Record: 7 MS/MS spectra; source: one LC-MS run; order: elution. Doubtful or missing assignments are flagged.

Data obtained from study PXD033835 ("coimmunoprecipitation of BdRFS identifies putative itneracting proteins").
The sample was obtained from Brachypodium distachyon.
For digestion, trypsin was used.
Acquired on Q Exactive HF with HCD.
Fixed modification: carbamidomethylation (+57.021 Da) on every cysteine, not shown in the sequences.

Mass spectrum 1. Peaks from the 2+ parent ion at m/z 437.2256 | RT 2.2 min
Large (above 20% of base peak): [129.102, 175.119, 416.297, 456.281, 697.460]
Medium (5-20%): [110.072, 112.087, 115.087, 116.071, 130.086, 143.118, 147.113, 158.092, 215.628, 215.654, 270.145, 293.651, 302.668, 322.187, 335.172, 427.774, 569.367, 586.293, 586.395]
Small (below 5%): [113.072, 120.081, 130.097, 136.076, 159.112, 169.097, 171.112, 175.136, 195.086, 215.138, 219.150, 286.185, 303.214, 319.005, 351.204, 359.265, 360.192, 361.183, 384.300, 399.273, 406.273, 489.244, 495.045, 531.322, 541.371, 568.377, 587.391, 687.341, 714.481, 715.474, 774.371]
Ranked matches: {"VSTPQADR": "95%"}
Cleavages seen: 6 of 7; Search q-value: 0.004; Protein's organism: Brachypodium distachyon; Neutral mass: 872.437 Da
Fragment ions: imm(R-NH3) (112.09), y1-NH3 (158.09), a2 (159.11), b2-H2O (169.10), y1 (175.12), b3-H2O (270.15), y5²⁺ (293.65), y6-H2O²⁺ (335.17), y3 (361.18), y4 (489.24), y5 (586.29), y6 (687.34), y7 (774.37)

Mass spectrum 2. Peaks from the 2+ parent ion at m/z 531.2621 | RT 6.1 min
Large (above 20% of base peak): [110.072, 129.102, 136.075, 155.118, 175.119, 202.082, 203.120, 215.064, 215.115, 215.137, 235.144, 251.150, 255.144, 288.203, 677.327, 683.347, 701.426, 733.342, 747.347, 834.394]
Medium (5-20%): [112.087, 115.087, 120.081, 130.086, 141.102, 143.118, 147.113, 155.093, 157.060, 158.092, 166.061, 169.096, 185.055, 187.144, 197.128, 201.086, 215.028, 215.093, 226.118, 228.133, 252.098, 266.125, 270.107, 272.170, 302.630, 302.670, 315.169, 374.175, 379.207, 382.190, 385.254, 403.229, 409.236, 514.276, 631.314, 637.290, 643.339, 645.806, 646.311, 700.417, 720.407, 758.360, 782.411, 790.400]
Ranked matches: {"GGLTSNEVER": "85%"}
Cleavages seen: 6 of 9; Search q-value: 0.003; Protein's organism: Brachypodium distachyon; Neutral mass: 1060.510 Da
Fragment ions: imm(R-NH3) (112.09), y1-NH3 (158.09), y1 (175.12), b3 (228.13), y3 (403.23), y5 (646.31), y6 (733.34), b8 (758.36), y7 (834.39)

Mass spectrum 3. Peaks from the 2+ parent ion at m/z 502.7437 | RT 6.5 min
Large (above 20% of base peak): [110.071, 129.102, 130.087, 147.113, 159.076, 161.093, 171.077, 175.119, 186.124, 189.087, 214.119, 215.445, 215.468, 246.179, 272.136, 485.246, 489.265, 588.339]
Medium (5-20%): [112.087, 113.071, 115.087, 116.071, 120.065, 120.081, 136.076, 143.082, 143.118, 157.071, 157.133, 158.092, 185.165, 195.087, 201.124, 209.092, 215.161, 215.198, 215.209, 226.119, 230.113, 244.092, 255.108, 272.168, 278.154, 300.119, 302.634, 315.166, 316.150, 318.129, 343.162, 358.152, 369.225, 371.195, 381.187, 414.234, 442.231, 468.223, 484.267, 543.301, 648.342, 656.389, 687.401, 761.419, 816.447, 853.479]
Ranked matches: unknown
Neutral mass: 1003.473 Da

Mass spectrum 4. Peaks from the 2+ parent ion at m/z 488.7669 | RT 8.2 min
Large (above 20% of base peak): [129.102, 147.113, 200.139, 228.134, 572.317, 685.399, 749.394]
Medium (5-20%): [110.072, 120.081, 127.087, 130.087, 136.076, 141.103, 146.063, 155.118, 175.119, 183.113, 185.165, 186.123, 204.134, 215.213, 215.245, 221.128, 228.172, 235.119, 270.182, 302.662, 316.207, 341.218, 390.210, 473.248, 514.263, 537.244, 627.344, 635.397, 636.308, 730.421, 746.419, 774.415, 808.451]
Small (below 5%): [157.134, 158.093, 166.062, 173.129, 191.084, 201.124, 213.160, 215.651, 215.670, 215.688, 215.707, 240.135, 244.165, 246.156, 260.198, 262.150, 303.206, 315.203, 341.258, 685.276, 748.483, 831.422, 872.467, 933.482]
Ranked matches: {"NILVM(+15.99)GGTR": "80%"}
Neutral mass: 975.519 Da
Fragment ions: y1-NH3 (158.09), y1 (175.12), a2 (200.14), b2 (228.13), b3 (341.22), y4 (390.21), y5-CH4SO (473.25), y5 (537.24), y6-CH4SO (572.32), y6 (636.31), y7-CH4SO (685.40), y7 (749.39)

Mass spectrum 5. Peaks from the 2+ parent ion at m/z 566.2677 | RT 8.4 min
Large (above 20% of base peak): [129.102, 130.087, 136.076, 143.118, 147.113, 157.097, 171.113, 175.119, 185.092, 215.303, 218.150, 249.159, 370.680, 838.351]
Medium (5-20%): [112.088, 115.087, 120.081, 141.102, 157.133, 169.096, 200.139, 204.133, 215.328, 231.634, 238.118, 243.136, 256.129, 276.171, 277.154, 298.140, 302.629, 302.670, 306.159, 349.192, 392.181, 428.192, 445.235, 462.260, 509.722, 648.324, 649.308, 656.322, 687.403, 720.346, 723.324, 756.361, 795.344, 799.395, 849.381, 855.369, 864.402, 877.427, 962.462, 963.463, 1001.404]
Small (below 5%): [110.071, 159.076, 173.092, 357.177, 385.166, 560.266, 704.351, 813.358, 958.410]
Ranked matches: {"LYDYDRMR": "90%"}
Cleavages seen: 6 of 7; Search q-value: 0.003; Protein's organism: Brachypodium distachyon; Neutral mass: 1130.521 Da
Fragment ions: imm(R-NH3) (112.09), imm(Y) (136.08), y1 (175.12), a2 (249.16), b2 (277.15), y2 (306.16), y5²⁺ (370.68), b3 (392.18), y6²⁺ (428.19), y3-NH3 (445.24), y3 (462.26), y7²⁺ (509.72), y4-NH3 (560.27), y5-NH3 (723.32), y6-NH3 (838.35), y6 (855.37), y7-NH3 (1001.40)

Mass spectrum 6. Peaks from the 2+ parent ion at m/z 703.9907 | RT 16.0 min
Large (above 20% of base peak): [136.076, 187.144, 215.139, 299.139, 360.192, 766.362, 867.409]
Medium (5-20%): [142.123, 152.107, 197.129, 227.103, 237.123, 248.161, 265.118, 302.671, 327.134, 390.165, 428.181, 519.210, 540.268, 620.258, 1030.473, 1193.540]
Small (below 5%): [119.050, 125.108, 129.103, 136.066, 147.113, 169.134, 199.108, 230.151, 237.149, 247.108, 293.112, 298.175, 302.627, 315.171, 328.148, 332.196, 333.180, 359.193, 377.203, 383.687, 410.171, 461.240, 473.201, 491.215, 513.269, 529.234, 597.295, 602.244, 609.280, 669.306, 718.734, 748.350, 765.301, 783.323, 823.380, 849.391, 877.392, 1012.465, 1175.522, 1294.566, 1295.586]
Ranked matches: unknown
Neutral mass: 1405.967 Da
Some peaks fit a peptide that may have been co-isolated: LTYYTPEYETK (2+, m/z 704.34): y1 (147.11), b2 (215.14), y2 (248.16), y3 (377.20), y4 (540.27), y5 (669.31), y6 (766.36), y7 (867.41), y8 (1030.47), y9 (1193.54)

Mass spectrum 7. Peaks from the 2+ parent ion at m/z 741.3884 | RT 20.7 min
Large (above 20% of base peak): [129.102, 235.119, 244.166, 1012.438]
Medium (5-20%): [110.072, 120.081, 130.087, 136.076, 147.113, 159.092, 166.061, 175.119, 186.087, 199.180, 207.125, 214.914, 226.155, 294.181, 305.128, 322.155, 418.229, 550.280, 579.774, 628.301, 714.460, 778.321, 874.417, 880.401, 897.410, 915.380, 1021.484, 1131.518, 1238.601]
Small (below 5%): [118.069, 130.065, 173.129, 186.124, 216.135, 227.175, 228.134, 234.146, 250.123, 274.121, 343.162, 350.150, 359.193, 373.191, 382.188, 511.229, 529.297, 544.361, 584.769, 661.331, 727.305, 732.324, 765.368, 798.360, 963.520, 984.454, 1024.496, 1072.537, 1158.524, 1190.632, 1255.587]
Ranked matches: no reliable match
Neutral mass: 1480.762 Da